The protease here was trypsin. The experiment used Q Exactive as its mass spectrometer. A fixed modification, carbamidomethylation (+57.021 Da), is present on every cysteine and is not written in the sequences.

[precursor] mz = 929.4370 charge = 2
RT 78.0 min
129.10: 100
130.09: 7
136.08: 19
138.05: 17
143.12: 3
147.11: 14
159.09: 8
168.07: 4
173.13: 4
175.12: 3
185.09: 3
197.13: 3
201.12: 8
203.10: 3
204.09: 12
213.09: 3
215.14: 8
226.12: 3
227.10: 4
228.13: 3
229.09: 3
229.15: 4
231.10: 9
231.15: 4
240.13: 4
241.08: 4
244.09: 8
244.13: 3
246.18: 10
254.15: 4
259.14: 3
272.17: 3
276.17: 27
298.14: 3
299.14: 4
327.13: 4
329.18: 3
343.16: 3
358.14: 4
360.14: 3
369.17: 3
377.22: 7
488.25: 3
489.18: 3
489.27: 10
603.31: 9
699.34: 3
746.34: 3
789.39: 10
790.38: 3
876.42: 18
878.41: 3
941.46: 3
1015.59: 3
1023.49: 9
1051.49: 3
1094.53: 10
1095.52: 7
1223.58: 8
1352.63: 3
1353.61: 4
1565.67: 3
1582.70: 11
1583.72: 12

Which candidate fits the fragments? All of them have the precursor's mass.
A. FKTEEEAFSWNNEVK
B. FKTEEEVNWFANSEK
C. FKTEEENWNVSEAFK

Option A: FKTEEEAFSWNNEVK.

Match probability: 99%
Annotated peaks: 129.10 -> y1-H2O; 276.17 -> b2; 876.42 -> y7; 147.11 -> y1; 1582.70 -> y13; 489.27 -> y4; 246.18 -> y2; 789.39 -> y6; 1094.53 -> y9; 1023.49 -> y8; 603.31 -> y5; 159.09 -> W immonium; 1223.58 -> y10; 130.09 -> y1-NH3; 377.22 -> b3; 229.15 -> y2-NH3; 358.14 -> int. NNE; 1565.67 -> y13-NH3; 343.16 -> int. NEV; 259.14 -> b2-NH3; 746.34 -> b6-H2O; 489.18 -> int. TEEE; 360.14 -> int. TEE; 488.25 -> b4-H2O